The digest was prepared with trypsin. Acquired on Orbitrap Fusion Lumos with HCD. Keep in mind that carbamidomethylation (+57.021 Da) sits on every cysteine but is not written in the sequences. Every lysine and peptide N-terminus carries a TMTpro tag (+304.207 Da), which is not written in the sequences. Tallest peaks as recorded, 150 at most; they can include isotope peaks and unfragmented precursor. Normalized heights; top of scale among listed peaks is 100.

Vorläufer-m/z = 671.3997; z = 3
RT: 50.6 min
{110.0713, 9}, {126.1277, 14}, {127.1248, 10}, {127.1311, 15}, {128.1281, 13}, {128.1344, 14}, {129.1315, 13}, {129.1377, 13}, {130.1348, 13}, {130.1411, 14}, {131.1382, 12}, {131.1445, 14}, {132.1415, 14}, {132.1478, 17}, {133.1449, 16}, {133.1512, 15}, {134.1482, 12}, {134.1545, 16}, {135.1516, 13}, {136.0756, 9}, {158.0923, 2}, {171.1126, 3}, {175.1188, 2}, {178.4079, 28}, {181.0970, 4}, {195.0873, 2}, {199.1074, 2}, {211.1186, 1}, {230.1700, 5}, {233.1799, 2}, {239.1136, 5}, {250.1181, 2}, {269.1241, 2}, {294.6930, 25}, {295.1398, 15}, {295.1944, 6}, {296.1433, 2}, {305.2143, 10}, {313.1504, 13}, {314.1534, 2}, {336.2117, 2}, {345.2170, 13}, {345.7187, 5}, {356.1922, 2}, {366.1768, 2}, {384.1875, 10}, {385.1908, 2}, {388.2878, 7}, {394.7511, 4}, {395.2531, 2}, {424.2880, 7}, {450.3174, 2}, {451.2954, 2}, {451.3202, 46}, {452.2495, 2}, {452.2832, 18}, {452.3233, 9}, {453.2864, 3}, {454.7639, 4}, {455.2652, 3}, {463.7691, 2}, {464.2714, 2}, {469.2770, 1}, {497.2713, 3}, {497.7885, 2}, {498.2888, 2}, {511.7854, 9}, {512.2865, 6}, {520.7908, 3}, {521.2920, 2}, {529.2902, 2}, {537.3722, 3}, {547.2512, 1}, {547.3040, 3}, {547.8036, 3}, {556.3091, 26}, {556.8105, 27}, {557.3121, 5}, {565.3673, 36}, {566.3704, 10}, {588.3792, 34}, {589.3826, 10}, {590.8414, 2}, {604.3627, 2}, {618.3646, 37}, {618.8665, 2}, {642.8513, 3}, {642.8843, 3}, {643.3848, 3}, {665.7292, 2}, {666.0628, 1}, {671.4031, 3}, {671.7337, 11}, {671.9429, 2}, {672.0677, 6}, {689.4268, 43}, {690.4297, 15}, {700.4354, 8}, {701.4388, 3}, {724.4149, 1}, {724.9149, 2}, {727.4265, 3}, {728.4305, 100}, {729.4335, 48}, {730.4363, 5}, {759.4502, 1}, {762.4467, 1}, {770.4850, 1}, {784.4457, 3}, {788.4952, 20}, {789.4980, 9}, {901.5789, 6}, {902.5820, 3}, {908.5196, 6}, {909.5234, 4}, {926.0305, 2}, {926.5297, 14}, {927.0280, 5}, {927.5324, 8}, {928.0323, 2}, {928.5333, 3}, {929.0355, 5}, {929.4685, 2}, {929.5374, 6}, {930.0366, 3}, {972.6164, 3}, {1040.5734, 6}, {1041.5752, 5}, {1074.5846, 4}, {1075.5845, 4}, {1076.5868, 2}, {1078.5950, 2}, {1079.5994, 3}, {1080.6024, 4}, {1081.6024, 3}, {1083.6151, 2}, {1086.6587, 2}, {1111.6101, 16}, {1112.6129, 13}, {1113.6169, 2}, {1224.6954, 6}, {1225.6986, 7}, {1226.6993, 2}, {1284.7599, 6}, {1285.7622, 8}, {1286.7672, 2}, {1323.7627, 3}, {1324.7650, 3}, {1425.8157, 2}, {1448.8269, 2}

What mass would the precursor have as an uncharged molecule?
2011.177 Da, i.e. (m/z − 1.00728) × 3.

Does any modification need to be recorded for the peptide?
None.

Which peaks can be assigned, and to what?
451.3202 (y1 +K), 588.3792 (y2 +H), 294.6930 (y2^2), 689.4268 (y3 +T), 345.2170 (y3^2), 788.4952 (y4 +V), 394.7511 (y4^2), 901.5789 (y5 +L), 451.2954 (y5^2), 972.6164 (y6 +A), 1086.6587 (y7 +N), 1284.7599 (y9 +PT), 642.8843 (y9^2), 724.4149 (y10^2 +Y), 452.2832 (b1 +F), 565.3673 (b2 +L), 728.4305 (b3 +Y), 926.5297 (b5 +PT), 1040.5734 (b6 +N), 1111.6101 (b7 +A), 1224.6954 (b8 +L), 1323.7627 (b9 +V), 336.2117 (y3-H2O^2), 770.4850 (y4-H2O), 908.5196 (b5-H2O), 424.2880 (a1), 537.3722 (a2), 700.4354 (a3), 1083.6151 (a7), 665.7292 (p-NH3^3), 671.4031 (p^3), 171.1126 (internal PT-CO), 181.0970 (internal PT-H2O), 199.1074 (internal PT), 211.1186 (internal TH-CO), 239.1136 (internal TH), 295.1398 (internal PTN-H2O), 313.1504 (internal PTN), 384.1875 (internal PTNA), 497.2713 (internal PTNAL), 110.0713 (imm. H), 136.0756 (imm. Y), 305.2143 (tag ion), 126.1277 (tag reporter), 127.1248 (tag reporter), 127.1311 (tag reporter), 128.1281 (tag reporter), 128.1344 (tag reporter), 129.1315 (tag reporter), 129.1377 (tag reporter), 130.1348 (tag reporter), 130.1411 (tag reporter), 131.1382 (tag reporter), 131.1445 (tag reporter), 132.1415 (tag reporter), 132.1478 (tag reporter), 133.1449 (tag reporter), 133.1512 (tag reporter), 134.1482 (tag reporter), 134.1545 (tag reporter), 135.1516 (tag reporter), 295.1944 (y2^2 isotope), 296.1433 (internal PTN-H2O isotope), 314.1534 (internal PTN isotope), 345.7187 (y3^2 isotope), 385.1908 (internal PTNA isotope), 395.2531 (y4^2 isotope), 452.3233 (y1 isotope), 453.2864 (b1 isotope), 566.3704 (b2 isotope), 589.3826 (y2 isotope), 643.3848 (y9^2 isotope), 666.0628 (p-NH3^3 isotope), 690.4297 (y3 isotope), 701.4388 (a3 isotope), 724.9149 (y10^2 isotope), 729.4335 (b3 isotope), 730.4363 (b3 2nd isotope), 789.4980 (y4 isotope), 902.5820 (y5 isotope), 909.5234 (b5-H2O isotope), 927.5324 (b5 isotope), 928.5333 (b5 2nd isotope), 1041.5752 (b6 isotope), 1112.6129 (b7 isotope), 1113.6169 (b7 2nd isotope), 1225.6986 (b8 isotope), 1226.6993 (b8 2nd isotope), 1285.7622 (y9 isotope), 1286.7672 (y9 2nd isotope), 1324.7650 (b9 isotope)

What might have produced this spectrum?
FLYPTNALVTHK, 99%

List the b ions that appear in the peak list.
b1, b2, b3, b5, b6, b7, b8 and b9.

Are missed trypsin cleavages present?
The peptide contains none.

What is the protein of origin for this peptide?
CDK5 and ABL1 enzyme substrate 2 (CABLES2, Q9BTV7), residues 245 to 256.